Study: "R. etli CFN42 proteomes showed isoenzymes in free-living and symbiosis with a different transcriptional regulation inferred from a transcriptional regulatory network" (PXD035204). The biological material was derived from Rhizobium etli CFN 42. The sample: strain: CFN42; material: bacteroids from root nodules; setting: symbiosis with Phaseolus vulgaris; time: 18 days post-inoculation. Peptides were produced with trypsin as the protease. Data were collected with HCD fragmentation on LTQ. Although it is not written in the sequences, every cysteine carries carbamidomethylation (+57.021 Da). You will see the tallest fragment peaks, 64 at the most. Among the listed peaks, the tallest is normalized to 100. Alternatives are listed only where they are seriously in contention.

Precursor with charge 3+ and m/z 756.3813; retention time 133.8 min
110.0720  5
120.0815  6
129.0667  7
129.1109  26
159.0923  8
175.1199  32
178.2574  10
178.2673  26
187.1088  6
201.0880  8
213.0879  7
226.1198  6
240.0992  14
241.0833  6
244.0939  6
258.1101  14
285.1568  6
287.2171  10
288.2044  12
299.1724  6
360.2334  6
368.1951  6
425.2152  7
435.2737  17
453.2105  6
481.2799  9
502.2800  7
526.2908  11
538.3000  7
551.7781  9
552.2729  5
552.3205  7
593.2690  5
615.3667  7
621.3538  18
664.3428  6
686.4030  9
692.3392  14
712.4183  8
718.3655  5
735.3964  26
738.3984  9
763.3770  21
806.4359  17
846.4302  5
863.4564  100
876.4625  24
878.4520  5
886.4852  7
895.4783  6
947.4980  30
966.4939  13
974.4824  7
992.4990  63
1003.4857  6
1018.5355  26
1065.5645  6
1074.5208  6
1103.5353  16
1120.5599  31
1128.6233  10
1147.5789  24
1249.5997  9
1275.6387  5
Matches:
1) SSSPPHVAIAAEQEGANWFIR, confident
Modified residues: none | Elemental formula: C101H151N29O31 | Calculated monoisotopic mass: 2266.1131 Da | Precursor error: +4.0 ppm | Protein match: histidine kinase (RHE_CH00630, Q2KCJ0) | Residues the ladder does not order: S1-H6
Fragment annotation: imm(H) = 110.0720; imm(F) = 120.0815; int GA = 129.0667; imm(W) = 159.0923; y1 = 175.1199; int AE = 201.0880; int EQ-H2O = 240.0992; b3-H2O = 244.0939; int EQ = 258.1101; y2 = 288.2044; y3 = 435.2737; int PPHVA = 502.2800; y9-H2O^2 = 551.7781; y9-NH3^2 = 552.2729; b6 = 593.2690; int PPHVAI = 615.3667; y4 = 621.3538; a7 = 664.3428; b7 = 692.3392; y5-NH3 = 718.3655; y5 = 735.3964; b8 = 763.3770; y6 = 806.4359; y7-NH3 = 846.4302; y7 = 863.4564; b9 = 876.4625; b10 = 947.4980; y8-H2O = 974.4824; y8 = 992.4990; b11 = 1018.5355; y9-NH3 = 1103.5353; y9 = 1120.5599; b12 = 1147.5789; y10 = 1249.5997; b13 = 1275.6387